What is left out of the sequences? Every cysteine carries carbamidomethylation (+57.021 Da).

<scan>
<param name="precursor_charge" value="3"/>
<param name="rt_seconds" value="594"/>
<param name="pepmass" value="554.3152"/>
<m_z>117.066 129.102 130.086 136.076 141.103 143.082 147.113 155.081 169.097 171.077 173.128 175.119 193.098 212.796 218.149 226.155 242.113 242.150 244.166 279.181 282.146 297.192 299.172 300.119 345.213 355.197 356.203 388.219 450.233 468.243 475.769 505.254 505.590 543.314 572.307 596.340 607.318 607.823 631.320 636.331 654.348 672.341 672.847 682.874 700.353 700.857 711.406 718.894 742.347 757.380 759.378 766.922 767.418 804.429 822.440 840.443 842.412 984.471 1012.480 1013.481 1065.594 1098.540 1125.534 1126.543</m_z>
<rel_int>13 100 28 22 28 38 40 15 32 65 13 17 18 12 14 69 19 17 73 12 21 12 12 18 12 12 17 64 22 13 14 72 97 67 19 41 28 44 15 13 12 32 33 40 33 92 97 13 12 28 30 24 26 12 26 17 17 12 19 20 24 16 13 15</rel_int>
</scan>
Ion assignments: y(1)+ +K = 147.113, y(2)+ +P = 244.166, y(3)+ +T = 345.213, y(5)+ +PT = 543.314, y(7)+ +PA = 711.406, y(7)++ = 356.203, y(8)+ +E = 840.443, y(10)+ +PK = 1065.594, y(13)++ +PTT = 682.874, y(15)++ +PA = 766.922, b(2)+ +KP = 226.155, b(3)+ +A = 297.192, b(6)+ +PTT = 596.340, b(9)++ +PKE = 475.769, y(1)-H2O+ = 129.102, y(1)-NH3+ = 130.086, y(8)-H2O+ = 822.440, b(3)-H2O+ = 279.181, int PKE = 355.197, int PAPTT = 468.243, int PTTPKE = 654.348, y(15)++ 13C = 767.418
First choice: KPAPTTPKEPAPTTPK
Posterior probability: 99%
Runners-up: none
Modifications: none; Formula: C75H125N19O23; Monoisotopic mass: 1659.9196 Da; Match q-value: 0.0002; Protein: Proteoglycan 4 (PRG4, Q92954); Protein's organism: Homo sapiens; Precursor neutral mass: 1659.924 Da

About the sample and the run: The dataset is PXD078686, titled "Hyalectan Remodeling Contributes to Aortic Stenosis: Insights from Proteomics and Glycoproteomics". The sample was sourced from Homo sapiens. The sample: material: aortic valve leaflet; extract: 4 M guanidine hydrochloride extract (core matrisome), deglycosylated. Protease used: trypsin. Instrument: Q Exactive HF (fragmentation by HCD).